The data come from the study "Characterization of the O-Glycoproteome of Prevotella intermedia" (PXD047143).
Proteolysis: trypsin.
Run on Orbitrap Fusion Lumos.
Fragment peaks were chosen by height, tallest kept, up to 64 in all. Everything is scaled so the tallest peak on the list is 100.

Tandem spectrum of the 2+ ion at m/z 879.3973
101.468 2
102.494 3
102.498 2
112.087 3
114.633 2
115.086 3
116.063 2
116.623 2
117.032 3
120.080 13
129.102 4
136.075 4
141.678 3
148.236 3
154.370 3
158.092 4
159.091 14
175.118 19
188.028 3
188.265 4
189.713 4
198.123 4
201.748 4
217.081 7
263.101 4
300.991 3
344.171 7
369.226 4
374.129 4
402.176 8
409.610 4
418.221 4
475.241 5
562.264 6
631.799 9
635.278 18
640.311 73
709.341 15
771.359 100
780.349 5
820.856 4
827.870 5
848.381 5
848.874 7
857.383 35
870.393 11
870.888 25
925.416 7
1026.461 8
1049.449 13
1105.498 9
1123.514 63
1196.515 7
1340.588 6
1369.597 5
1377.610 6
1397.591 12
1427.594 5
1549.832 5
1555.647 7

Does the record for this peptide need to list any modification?
None to report.

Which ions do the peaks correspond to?
175.118 y1 +R, 418.221 y3 +GW, 475.241 y4 +G, 709.341 y6 +FS, 925.416 y8 +SE, 1026.461 y9 +T, 1123.514 y10 +P, 640.311 y11^2 +R, 771.359 y13^2 +FD, 217.081 b2 +TD, 635.278 b5 +FDR, 1049.449 b9, 1196.515 b10 +F, 1397.591 b13 +SGG, 158.092 y1-17, 344.171 y2-17, 1105.498 y10-18, 631.799 y11-17^2, 1377.610 y12-17, 1369.597 a13, 870.393 precursor-18^2, 870.888 precursor-17^2, 263.101 internal DF, 112.087 imm R-17, 120.080 imm F, 159.091 imm W

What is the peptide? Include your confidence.
#1 TDFDRPTSEFSGGWR, near certain

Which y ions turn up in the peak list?
y1, y3, y4, y6, y8, y9, y10, y11 and y13.